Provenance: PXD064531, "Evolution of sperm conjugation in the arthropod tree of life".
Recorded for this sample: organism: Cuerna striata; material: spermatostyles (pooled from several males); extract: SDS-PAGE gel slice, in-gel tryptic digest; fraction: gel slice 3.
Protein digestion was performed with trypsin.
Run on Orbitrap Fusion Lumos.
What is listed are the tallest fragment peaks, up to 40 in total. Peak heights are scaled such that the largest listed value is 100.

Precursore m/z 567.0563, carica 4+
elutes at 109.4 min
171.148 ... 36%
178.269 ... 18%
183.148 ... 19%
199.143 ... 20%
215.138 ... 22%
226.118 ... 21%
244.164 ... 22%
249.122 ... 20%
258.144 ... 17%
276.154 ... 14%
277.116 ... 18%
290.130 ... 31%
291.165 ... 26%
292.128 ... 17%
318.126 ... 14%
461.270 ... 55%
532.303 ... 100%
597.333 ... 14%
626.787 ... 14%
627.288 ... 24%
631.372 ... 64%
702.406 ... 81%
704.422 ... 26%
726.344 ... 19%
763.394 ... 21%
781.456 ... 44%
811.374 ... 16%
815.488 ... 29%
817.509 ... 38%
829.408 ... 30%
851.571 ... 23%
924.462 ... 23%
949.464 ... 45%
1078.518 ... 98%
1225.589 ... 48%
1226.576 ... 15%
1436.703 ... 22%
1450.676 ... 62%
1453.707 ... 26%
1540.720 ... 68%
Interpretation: VVTLVNVSDEFPQIAVAGLGSK with a sodium ion in place of a proton (+21.982 Da); the site is not settled
Confidence in the match: tentative
Peak assignments: 291.165: y3, 461.270: y5, 532.303: y6, 631.372: y7, 702.406: y8, 815.488: y9, 1453.707: y14, 1540.720: y15, 199.143: b2, 1078.518: b10, 1225.589: b11, 1450.676: b13, 258.144: y6-NH3++, 1436.703: y14-NH3, 171.148: a2, 215.138: TL internal, 226.118: PQ internal, 249.122: EF-CO internal, 277.116: EF internal